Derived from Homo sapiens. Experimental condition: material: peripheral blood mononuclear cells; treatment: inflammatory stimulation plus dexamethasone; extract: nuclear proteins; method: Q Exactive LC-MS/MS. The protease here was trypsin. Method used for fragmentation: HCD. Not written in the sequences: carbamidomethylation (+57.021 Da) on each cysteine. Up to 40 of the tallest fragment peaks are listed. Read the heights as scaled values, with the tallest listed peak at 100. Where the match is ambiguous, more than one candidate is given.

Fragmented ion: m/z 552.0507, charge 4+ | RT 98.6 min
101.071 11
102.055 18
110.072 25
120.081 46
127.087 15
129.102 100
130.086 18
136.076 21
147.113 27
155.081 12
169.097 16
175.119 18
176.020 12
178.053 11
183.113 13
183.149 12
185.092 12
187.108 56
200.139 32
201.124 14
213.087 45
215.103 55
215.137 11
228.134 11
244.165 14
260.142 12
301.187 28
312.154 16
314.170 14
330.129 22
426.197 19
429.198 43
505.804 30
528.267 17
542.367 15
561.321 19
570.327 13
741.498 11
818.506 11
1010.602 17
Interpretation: VDVDVPDVNIEGPDAKLKGPK
Confidence: near certain
PTMs: none | Molecular formula: C97H161N25O33 | Mass error: +2.2 ppm | Intensity explained: 74% | Backbone bonds with an ion: 11 of 20 | Neutral mass: 2204.174 Da
Fragment matches:
101.071 11 = none
102.055 18 = E immonium
110.072 25 = none
120.081 46 = none
127.087 15 = internal-GP-CO
129.102 100 = y1-H2O
130.086 18 = y1-NH3
136.076 21 = none
147.113 27 = y1
155.081 12 = internal-GP
169.097 16 = none
175.119 18 = none
176.020 12 = none
178.053 11 = none
183.113 13 = none
183.149 12 = none
185.092 12 = internal-PD-CO
187.108 56 = a2
200.139 32 = internal-AK
201.124 14 = none
213.087 45 = internal-PD
215.103 55 = b2
215.137 11 = none
228.134 11 = internal-NI
244.165 14 = y2
260.142 12 = none
301.187 28 = y3
312.154 16 = internal-DVP
314.170 14 = b3
330.129 22 = internal-DVD
426.197 19 = internal-PDVN
429.198 43 = b4
505.804 30 = y10++
528.267 17 = b5
542.367 15 = y5
561.321 19 = y11-H2O++
570.327 13 = y11++
741.498 11 = y7
818.506 11 = none
1010.602 17 = y10